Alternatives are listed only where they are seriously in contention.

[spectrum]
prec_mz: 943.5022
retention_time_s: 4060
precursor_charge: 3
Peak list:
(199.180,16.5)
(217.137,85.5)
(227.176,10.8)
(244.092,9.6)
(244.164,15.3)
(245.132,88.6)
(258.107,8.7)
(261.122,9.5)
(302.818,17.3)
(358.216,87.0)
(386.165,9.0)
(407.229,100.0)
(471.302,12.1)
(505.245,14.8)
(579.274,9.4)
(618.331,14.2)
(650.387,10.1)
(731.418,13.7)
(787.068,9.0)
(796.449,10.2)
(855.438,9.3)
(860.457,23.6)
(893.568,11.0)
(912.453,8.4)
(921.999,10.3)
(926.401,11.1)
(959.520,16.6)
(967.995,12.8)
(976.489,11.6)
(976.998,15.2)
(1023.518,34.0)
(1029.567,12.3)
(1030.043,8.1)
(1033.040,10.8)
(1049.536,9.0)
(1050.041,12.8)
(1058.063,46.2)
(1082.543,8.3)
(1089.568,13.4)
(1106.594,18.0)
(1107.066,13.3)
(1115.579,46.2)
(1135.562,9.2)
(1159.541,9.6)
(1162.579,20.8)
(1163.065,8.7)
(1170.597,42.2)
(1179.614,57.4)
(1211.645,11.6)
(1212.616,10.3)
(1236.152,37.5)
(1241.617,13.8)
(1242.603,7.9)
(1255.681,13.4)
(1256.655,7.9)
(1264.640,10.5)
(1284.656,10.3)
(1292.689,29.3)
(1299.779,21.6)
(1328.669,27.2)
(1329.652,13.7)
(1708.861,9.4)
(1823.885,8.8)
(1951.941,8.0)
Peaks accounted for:
mz,ion
407.229,y3 +PYK
579.274,y5 +GD
1299.779,y11
650.387,y11^2
921.999,y16^2
1029.567,y18^2 +SQ
1058.063,y19^2 +G
1115.579,y20^2 +D
1179.614,y21^2 +Q
1236.152,y22^2 +I
1292.689,y23^2 +L
245.132,b2 +MI
358.216,b3 +L
471.302,b4 +I
1211.645,b22^2
1049.536,y19-NH3^2
1107.066,y20-NH3^2
1170.597,y21-H2O^2
1082.543,b10-H2O
217.137,a2
199.180,int(IL-CO)
227.176,int(IL)
244.092,int(QD)
261.122,int(PY)
1050.041,y19-NH3^2+i
Putative peptide: MILIQDGSQNTNVDKPLRIIGDPYK - 90%
PTMs: none; Monoisotopic mass: 2827.4902 Da; Intensity explained: 61%; Species: Mus musculus; Neutral mass: 2827.485 Da

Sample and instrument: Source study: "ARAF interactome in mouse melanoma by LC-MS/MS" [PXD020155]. Sample from Mus musculus. Sample details: strain: NRAS-mutated mouse melanoma cells; material: cultured melanoma cells; medium: HAM F-12 with 10% fetal bovine serum; extract: anti-ARAF immunoprecipitation, on-bead tryptic digest. The enzyme used for digestion was trypsin. How were the spectra acquired? On Q Exactive HF-X, using HCD.